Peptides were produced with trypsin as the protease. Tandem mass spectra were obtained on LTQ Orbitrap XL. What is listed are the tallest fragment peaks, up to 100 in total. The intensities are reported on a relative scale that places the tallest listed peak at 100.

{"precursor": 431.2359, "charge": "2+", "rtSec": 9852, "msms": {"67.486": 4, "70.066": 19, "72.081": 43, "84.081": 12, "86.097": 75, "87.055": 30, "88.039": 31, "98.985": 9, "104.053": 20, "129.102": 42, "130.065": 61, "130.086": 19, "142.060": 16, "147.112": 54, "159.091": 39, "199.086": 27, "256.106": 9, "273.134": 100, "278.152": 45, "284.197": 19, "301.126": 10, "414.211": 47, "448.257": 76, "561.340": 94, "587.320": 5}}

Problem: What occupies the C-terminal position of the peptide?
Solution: Lysine, written K.

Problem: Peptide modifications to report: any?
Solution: No reportable modification.

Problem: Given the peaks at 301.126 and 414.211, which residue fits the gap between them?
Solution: The gap equals 113.085 and corresponds to leucine or isoleucine (L/I), which has a residue mass of 113.084.

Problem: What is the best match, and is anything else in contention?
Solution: NWLGLMK [0.95]

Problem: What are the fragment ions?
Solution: {"84.081": "imm K-17", "86.097": "imm L/I", "87.055": "a1", "104.053": "imm M", "129.102": "y1-18", "130.086": "y1-17", "147.112": "y1", "159.091": "imm W", "273.134": "a2", "278.152": "y2", "284.197": "internal LGL", "301.126": "b2", "414.211": "b3", "448.257": "y4", "561.340": "y5"}